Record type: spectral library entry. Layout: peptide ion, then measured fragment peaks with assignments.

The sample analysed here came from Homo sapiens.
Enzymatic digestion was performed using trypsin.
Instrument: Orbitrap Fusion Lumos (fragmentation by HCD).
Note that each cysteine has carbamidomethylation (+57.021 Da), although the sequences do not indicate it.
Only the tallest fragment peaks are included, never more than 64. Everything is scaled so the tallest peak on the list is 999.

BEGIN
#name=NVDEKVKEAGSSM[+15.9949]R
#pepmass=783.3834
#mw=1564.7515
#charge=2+
|#|M/Z|Relative intensity|Annotation|
|---:|---:|---:|---:|
|1|141.102|108||
|2|147.113|61||
|3|169.097|104||
|4|175.119|207|y1|
|5|178.260|507||
|6|186.124|999|a2|
|7|197.092|81|b2-NH3|
|8|204.134|127||
|9|214.119|535|b2|
|10|232.140|51||
|11|240.134|314||
|12|245.077|137||
|13|258.145|73||
|14|270.109|52||
|15|312.119|83|b3-NH3|
|16|329.146|266|b3|
|17|337.151|54||
|18|355.162|79|internal-DEK-H2O|
|19|357.213|96|internal-EKV|
|20|373.172|79|internal-DEK|
|21|390.199|98||
|22|427.278|72||
|23|454.230|54||
|24|458.189|150|b4|
|25|469.300|56||
|26|472.240|63|internal-VDEK|
|27|489.242|192|y5-CH4SO|
|28|501.231|67||
|29|553.240|56|y5|
|30|560.279|396|y6-CH4SO|
|31|583.379|88||
|32|586.283|49|b5|
|33|587.315|51||
|34|589.824|58||
|35|624.278|91|y6|
|36|644.829|51||
|37|664.353|194||
|38|667.341|71|b6-H2O|
|39|668.330|57|b6-NH3|
|40|668.858|55||
|41|681.378|162||
|42|682.856|89||
|43|685.352|161|b6|
|44|689.321|443|y7-CH4SO|
|45|693.264|136||
|46|720.371|410||
|47|742.875|68||
|48|751.384|207|precursor-CH4SO^2+|
|49|753.315|140|y7|
|50|775.410|78||
|51|775.904|181||
|52|792.409|58||
|53|800.392|56||
|54|817.416|808|y8-CH4SO|
|55|881.414|207|y8|
|56|887.459|65||
|57|916.483|633|y9-CH4SO|
|58|920.469|83||
|59|980.482|112|y9|
|60|1005.556|71||
|61|1033.551|57||
|62|1044.579|173|y10-CH4SO|
|63|1173.621|86|y11-CH4SO|
|64|1288.648|231|y12-CH4SO|
END
Assignment confidence: 0.99

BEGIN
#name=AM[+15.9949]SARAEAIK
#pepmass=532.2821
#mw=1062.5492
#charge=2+
|#|M/Z|Relative intensity|Annotation|
|---:|---:|---:|---:|
|1|110.071|20||
|2|127.087|93||
|3|128.058|15||
|4|129.102|632|y1-H2O|
|5|130.086|819|y1-NH3|
|6|138.055|414||
|7|147.113|999|y1|
|8|155.081|66|b2-CH4SO|
|9|157.133|53||
|10|173.092|24|internal-AE-CO|
|11|201.087|27|internal-AE|
|12|202.053|87||
|13|219.080|58|b2|
|14|242.114|14|b3-CH4SO|
|15|242.186|27|y2-H2O|
|16|260.197|147|y2|
|17|272.124|27|internal-AEA|
|18|331.234|79|y3|
|19|335.169|29||
|20|353.171|21||
|21|367.169|52|b7^2+|
|22|370.688|37||
|23|402.687|28|b8^2+|
|24|423.246|17|y8^2+|
|25|427.730|19||
|26|451.756|24||
|27|460.277|18|y4|
|28|464.764|20||
|29|469.252|29|b5-CH4SO|
|30|486.770|23||
|31|487.269|42||
|32|497.265|18||
|33|500.283|310|precursor-CH4SO^2+|
|34|515.258|49||
|35|540.287|15|b6-CH4SO|
|36|558.299|16||
|37|586.295|97||
|38|641.337|51||
|39|652.303|22||
|40|669.332|261|b7-CH4SO|
|41|670.392|14|y6-NH3|
|42|671.386|24||
|43|699.378|21||
|44|705.333|36|a7|
|45|707.344|14||
|46|712.373|106||
|47|717.390|29||
|48|733.330|251|b7|
|49|740.369|471|b8-CH4SO|
|50|758.453|28|y7|
|51|776.372|104|a8|
|52|782.416|19||
|53|804.367|379|b8|
|54|825.457|276||
|55|827.477|16|y8-H2O|
|56|828.459|45|y8-NH3|
|57|845.484|166|y8|
|58|853.452|221|b9-CH4SO|
|59|870.480|28||
|60|871.465|32||
|61|889.456|157|a9|
|62|917.451|96|b9|
|63|928.520|18|y9-CH4SO|
|64|929.524|18|y9-CH4SO M+1|
END
Assignment confidence: 0.99

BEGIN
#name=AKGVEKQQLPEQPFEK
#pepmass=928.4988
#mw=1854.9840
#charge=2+
|#|M/Z|Relative intensity|Annotation|
|---:|---:|---:|---:|
|1|148.323|77||
|2|148.332|100||
|3|148.351|132||
|4|148.359|92||
|5|148.368|47||
|6|157.097|78|internal-GV|
|7|175.119|42||
|8|195.112|74||
|9|199.107|51|internal-PE-CO|
|10|200.139|145|b2|
|11|205.097|54||
|12|214.118|79||
|13|217.133|241|internal-PF-CO|
|14|222.123|94||
|15|227.102|190|internal-PE|
|16|239.150|60|b3-H2O|
|17|240.098|67||
|18|240.134|334|b3-NH3|
|19|244.129|87||
|20|245.128|236|internal-PF|
|21|257.160|110|b3|
|22|258.144|381|y2-H2O|
|23|276.155|252|y2|
|24|277.118|55|internal-FE|
|25|285.192|43|internal-KGV|
|26|286.140|50|internal-GVE|
|27|311.171|46||
|28|313.187|245||
|29|328.234|107|a4|
|30|355.161|410|internal-PEQ|
|31|356.229|60|b4|
|32|368.193|88||
|33|370.209|63|internal-QQL|
|34|374.171|269|internal-PFE|
|35|414.234|57|internal-KGVE|
|36|423.224|167|y3|
|37|439.266|60||
|38|442.229|75||
|39|457.278|46|a5|
|40|485.272|113|b5|
|41|502.265|87|y4-H2O|
|42|520.276|999|y4|
|43|599.281|51|internal-PEQPF|
|44|613.367|77|b6|
|45|630.325|119|y5-H2O|
|46|631.310|201|y5-NH3|
|47|648.336|44|y5|
|48|723.414|123|b7-H2O|
|49|724.408|61||
|50|728.325|73|internal-PEQPFE|
|51|741.426|67|b7|
|52|777.374|45|y6|
|53|783.431|48||
|54|852.461|63|b8-NH3|
|55|857.409|62|y7-NH3|
|56|869.484|82|b8|
|57|874.431|494|y7|
|58|965.543|75|b9-NH3|
|59|982.569|264|b9|
|60|987.515|117|y8|
|61|1208.662|52|b11|
|62|1226.610|47|y10-NH3|
|63|1319.701|60|b12-NH3|
|64|1336.722|72|b12|
END
Assignment confidence: 0.99

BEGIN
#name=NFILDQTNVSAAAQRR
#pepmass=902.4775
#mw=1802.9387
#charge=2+
|#|M/Z|Relative intensity|Annotation|
|---:|---:|---:|---:|
|1|147.113|57||
|2|175.119|454|y1|
|3|178.258|861||
|4|185.092|46||
|5|199.107|49||
|6|201.124|44||
|7|217.097|71||
|8|226.119|48||
|9|227.103|44||
|10|230.113|49|internal-QT|
|11|233.164|44||
|12|234.110|42||
|13|234.124|825|a2|
|14|240.134|46|internal-VSA-H2O|
|15|257.160|50||
|16|258.145|69|internal-VSA|
|17|262.118|828|b2|
|18|298.140|41||
|19|330.181|48||
|20|358.176|82|b3-NH3|
|21|375.203|586|b3|
|22|488.287|49|b4|
|23|513.288|88|y4-NH3|
|24|537.294|59|y10^2+|
|25|584.323|81|y5-NH3|
|26|592.317|146|y11-H2O^2+|
|27|592.812|201|y11-NH3^2+|
|28|601.323|999|y11^2+|
|29|655.362|91|y6-NH3|
|30|658.835|74|y12^2+|
|31|672.389|41|y6|
|32|707.368|60||
|33|715.376|84|y13^2+|
|34|742.393|251|y7-NH3|
|35|759.422|86|y7|
|36|771.919|136|y14^2+|
|37|841.463|86|y8-NH3|
|38|845.453|65|y15^2+|
|39|880.461|56||
|40|885.454|44||
|41|893.467|126|precursor-H2O^2+|
|42|893.963|458|precursor-NH3^2+|
|43|955.506|146|y9-NH3|
|44|972.528|50|y9|
|45|989.444|43||
|46|1027.523|43|b9-H2O|
|47|1036.496|58||
|48|1045.535|62|b9|
|49|1056.423|58||
|50|1056.549|174|y10-NH3|
|51|1120.423|57||
|52|1141.603|44||
|53|1151.528|71||
|54|1160.568|51||
|55|1167.583|42||
|56|1184.607|121|y11-NH3|
|57|1201.632|70|y11|
|58|1299.634|230|y12-NH3|
|59|1316.656|51|y12|
|60|1412.716|229|y13-NH3|
|61|1429.741|89|y13|
|62|1525.800|41|y14-NH3|
|63|1629.827|49|b15|
|64|1647.836|100||
END
Assignment confidence: 0.99

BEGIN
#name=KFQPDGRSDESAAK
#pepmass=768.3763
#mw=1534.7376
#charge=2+
|#|M/Z|Relative intensity|Annotation|
|---:|---:|---:|---:|
|1|129.102|999|y1-H2O|
|2|130.086|138|y1-NH3|
|3|141.102|64||
|4|147.112|241|y1|
|5|148.295|41||
|6|148.303|67||
|7|148.311|80||
|8|148.319|110||
|9|148.328|233||
|10|148.346|463||
|11|148.355|247||
|12|148.364|143||
|13|148.372|93||
|14|148.381|72||
|15|148.389|58||
|16|148.438|40||
|17|157.097|43||
|18|159.076|41||
|19|165.102|41||
|20|175.119|186||
|21|186.124|69||
|22|195.112|195||
|23|212.139|172||
|24|218.149|166|y2|
|25|231.149|77||
|26|240.134|55||
|27|258.160|86|b2-H2O|
|28|259.144|44|b2-NH3|
|29|276.135|65||
|30|276.171|87|b2|
|31|331.219|55||
|32|341.181|47||
|33|364.165|42||
|34|369.192|47||
|35|376.218|95|y4|
|36|386.218|196|b3-H2O|
|37|404.229|110|b3|
|38|422.032|40||
|39|622.281|47|y12-NH3^2+|
|40|628.266|56|internal-PDGRSD|
|41|695.284|44||
|42|704.832|41||
|43|727.859|68||
|44|735.876|294||
|45|736.867|317||
|46|759.864|38|precursor-NH3^2+|
|47|819.976|38||
|48|903.428|53||
|49|920.442|224|y9|
|50|958.415|56||
|51|986.419|49||
|52|1004.430|91||
|53|1014.480|76||
|54|1031.492|92|b9|
|55|1035.476|53|y10|
|56|1114.500|66||
|57|1132.520|291|y11|
|58|1221.898|41||
|59|1243.554|85|y12-NH3|
|60|1290.600|57||
|61|1298.588|43||
|62|1362.637|68||
|63|1407.646|84|y13|
|64|1408.646|87|y13 M+1|
END
Assignment confidence: 0.99